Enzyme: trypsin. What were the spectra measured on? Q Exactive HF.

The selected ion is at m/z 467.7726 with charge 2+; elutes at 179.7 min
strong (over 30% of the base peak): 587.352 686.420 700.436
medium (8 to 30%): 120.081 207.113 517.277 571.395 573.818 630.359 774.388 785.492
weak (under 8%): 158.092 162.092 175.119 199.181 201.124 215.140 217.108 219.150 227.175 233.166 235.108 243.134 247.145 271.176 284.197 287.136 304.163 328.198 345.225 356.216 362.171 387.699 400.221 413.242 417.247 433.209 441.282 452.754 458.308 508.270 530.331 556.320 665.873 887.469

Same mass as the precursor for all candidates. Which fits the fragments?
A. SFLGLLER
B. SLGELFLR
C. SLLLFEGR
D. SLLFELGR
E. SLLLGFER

SFLGLLER, labeled A.

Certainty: 0.99
Identified fragments: 700.436 is y6 | 587.352 is y5 | 207.113 is a2 | 120.081 is immonium F | 175.119 is y1 | 530.331 is y4 | 417.247 is y3 | 235.108 is b2 | 400.221 is y3-NH3 | 284.197 is internal LGL | 243.134 is internal LE | 199.181 is internal LL-CO | 215.140 is internal LE-CO | 304.163 is y2 | 227.175 is internal LL | 287.136 is y2-NH3 | 158.092 is y1-NH3 | 413.242 is internal GLLE | 356.216 is internal LLE